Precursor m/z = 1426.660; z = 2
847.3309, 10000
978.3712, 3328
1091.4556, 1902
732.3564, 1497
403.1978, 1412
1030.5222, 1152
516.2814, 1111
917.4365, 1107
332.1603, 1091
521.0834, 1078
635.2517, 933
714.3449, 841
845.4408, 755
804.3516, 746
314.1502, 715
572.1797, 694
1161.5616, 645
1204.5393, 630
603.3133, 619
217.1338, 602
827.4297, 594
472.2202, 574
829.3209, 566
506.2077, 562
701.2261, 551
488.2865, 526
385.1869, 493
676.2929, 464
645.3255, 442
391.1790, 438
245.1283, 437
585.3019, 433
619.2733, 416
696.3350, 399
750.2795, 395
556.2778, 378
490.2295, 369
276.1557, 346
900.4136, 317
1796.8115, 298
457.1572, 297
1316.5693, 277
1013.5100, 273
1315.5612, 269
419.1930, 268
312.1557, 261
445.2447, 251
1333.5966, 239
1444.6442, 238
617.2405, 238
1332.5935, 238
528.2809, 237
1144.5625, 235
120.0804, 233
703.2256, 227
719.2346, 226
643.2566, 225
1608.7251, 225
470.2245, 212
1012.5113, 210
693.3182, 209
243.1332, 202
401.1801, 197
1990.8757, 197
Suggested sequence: EISPFSALPDSTFQQILMPDEDDEK 99%
Share of listed intensity explained: 73%; Cleavages seen: 14 of 24; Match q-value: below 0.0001; Source protein: F-box only protein 30 (Fbxo30, Q8BJL1); Residues: 341-365; Species: Mus musculus; Order taken from the database: E1-I2, S3-A7, P9-S11, T12-Q14, E24-K25
Ions assigned: 276.16 y2 +EK; 391.18 y3 +D; 506.21 y4 +D; 635.25 y5 +E; 750.28 y6 +D; 847.33 y7 +P; 978.37 y8 +M; 1091.46 y9 +L; 1204.54 y10 +I; 1332.59 y11 +Q; 243.13 b2 +EI; 732.36 b7; 845.44 b8 +L; 1144.56 b11 +PDS; 617.24 y5-H2O; 829.32 y7-H2O; 1315.56 y11-NH3; 1990.88 y17-NH3; 312.16 b3-H2O; 556.28 b5-H2O; 714.34 b7-H2O; 827.43 b8-H2O; 217.13 internal PF-CO; 245.13 internal PF; 314.15 internal SPF-H2O; 332.16 internal SPF; 403.20 internal PFSA; 419.19 internal SPFS; 445.24 internal ISPF; 457.16 internal PDED; 516.28 internal PFSAL; 572.18 internal PDEDD; 676.29 internal PDSTFQ; 701.23 internal PDEDDE; 120.08 imm. F; 1316.57 y11-NH3 iso1; 1333.60 y11 iso1

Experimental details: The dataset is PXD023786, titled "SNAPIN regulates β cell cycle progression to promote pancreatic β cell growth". The origin of the sample is Mus musculus. Sample details: strain: Min6; material: pancreatic beta cell line cells; treatment: anti-Flag pull-down; extract: Flag immunoprecipitation eluate. Protease used: trypsin. Instrument and fragmentation method: Orbitrap Fusion Lumos, HCD.